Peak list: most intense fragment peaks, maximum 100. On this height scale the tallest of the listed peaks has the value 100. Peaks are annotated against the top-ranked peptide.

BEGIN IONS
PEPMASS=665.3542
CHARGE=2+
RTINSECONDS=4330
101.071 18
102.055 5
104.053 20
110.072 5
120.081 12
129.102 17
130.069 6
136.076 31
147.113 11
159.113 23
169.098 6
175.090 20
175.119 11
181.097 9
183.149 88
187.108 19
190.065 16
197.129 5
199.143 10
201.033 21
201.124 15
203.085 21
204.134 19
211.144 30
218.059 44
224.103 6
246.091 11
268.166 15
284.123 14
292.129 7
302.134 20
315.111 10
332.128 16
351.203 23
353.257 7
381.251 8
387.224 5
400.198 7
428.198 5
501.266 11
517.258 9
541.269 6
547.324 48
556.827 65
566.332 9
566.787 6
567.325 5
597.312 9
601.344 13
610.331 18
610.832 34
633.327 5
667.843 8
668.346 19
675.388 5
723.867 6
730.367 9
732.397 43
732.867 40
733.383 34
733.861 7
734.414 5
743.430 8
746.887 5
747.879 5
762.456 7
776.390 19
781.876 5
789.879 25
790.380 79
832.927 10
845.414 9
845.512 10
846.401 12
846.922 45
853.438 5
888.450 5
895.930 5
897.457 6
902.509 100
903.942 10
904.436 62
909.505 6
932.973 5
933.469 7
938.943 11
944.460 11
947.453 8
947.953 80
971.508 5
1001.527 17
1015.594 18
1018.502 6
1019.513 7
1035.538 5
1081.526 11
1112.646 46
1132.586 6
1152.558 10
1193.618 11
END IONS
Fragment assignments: 101.071 (Q immonium), 120.081 (F immonium), 129.102 (y1-H2O), 147.113 (y1), 187.108 (y2-NH3), 190.065 (a2), 204.134 (y2), 218.059 (b2), 268.166 (internal-PIG), 315.111 (b3), 351.203 (y3), 381.251 (internal-PIGL), 428.198 (b4), 547.324 (y5), 556.827 (y11++), 566.332 (internal-PIGLGQ), 675.388 (y6), 732.397 (y7), 902.509 (y9), 1015.594 (y10), 1112.646 (y11)
What it could be:
1. GC[Carbamidomethyl]PIGLGQPVFGK (prob. 99%)
PTMs: carbamidomethylation on C2; Precursor mass error: +2.1 ppm; Backbone bonds with an ion: 9 of 12; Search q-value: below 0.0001

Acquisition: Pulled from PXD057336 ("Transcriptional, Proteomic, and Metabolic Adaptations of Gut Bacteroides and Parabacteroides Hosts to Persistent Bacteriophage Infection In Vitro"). Proteolytic enzyme: trypsin. Which instrument and fragmentation? Orbitrap Exploris 480 and HCD.